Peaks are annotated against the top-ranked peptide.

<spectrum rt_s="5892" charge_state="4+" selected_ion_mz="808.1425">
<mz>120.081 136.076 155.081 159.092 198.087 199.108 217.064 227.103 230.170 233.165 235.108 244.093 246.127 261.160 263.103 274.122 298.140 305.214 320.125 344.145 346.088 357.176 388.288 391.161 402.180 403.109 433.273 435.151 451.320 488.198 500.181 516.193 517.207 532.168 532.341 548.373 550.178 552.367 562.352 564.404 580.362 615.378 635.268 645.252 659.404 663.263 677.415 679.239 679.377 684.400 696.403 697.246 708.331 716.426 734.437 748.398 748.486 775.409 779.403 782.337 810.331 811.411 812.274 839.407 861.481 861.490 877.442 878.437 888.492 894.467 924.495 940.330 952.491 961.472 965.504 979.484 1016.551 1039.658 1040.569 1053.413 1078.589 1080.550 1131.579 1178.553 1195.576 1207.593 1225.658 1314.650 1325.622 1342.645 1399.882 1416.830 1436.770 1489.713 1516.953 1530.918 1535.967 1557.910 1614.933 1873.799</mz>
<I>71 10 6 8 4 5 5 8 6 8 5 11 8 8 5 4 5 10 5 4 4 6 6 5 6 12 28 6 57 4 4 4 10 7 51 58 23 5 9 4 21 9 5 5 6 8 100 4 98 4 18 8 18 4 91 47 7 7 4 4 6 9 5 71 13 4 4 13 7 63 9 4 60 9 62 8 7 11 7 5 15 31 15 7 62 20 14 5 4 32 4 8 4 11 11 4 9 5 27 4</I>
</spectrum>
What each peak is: 451.320 (y1) | 580.362 (y2) | 677.415 (y3) | 734.437 (y4) | 894.467 (y5) | 965.504 (y6) | 1078.589 (y7) | 1225.658 (y8) | 433.273 (b1) | 532.341 (b2) | 679.377 (b3) | 839.407 (b4) | 952.491 (b5) | 1080.550 (b6) | 1195.576 (b7) | 1342.645 (b8) | 1489.713 (b9) | 562.352 (y2-18) | 659.404 (y3-18) | 716.426 (y4-18) | 877.442 (y5-17) | 615.378 (b3-64) | 775.409 (b4-64) | 888.492 (b5-64) | 1016.551 (b6-64) | 1131.579 (b7-64) | 1178.553 (b7-17) | 1325.622 (b8-17) | 1873.799 (b13-18) | 811.411 (a4) | 924.495 (a5) | 1314.650 (a8) | 155.081 (internal GP) | 199.108 (internal PE-28) | 227.103 (internal PE) | 233.165 (internal IF-28) | 235.108 (internal DF-28) | 244.093 (internal QD) | 246.127 (internal C[Carbamidomethyl]L-28) | 261.160 (internal IF) | 263.103 (internal DF) | 274.122 (internal C[Carbamidomethyl]L) | 320.125 (internal FGD) | 344.145 (internal DDI) | 346.088 (internal DDD) | 357.176 (internal LQD) | 391.161 (internal QDF) | 402.180 (internal C[Carbamidomethyl]LQ) | 403.109 (internal GDDD) | 435.151 (internal FGDD) | 517.207 (internal C[Carbamidomethyl]LQD) | 120.081 (F immonium) | 305.214 (whole tag)
Potential peptides:
1. [TMTpro]-QVM[Oxidation]C[Carbamidomethyl]LQDFFGDDDIFIAC[Carbamidomethyl]GPEK[TMTpro] - 99%
Chemical formula: C130[13C]14H219N29[15N]4O44S3
Mass error: -0.6 ppm
Intensity explained: 72%
Bond coverage: 17 of 21
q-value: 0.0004
Protein's organism: Rattus norvegicus
Residues the ladder does not order: G10-I14

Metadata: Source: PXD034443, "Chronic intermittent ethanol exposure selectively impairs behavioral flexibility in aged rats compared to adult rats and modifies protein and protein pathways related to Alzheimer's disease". The sample was prepared from Rattus norvegicus. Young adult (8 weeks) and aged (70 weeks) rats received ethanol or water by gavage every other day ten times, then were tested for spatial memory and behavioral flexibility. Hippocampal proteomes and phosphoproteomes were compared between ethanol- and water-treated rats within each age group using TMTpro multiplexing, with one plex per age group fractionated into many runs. Experimental condition: material: hippocampus; time: young adult (8 weeks old at start); tmt mix: ethanol gavage and water gavage rats; fraction: 23. Proteins were subjected to digestion with trypsin. Run on Q Exactive HF.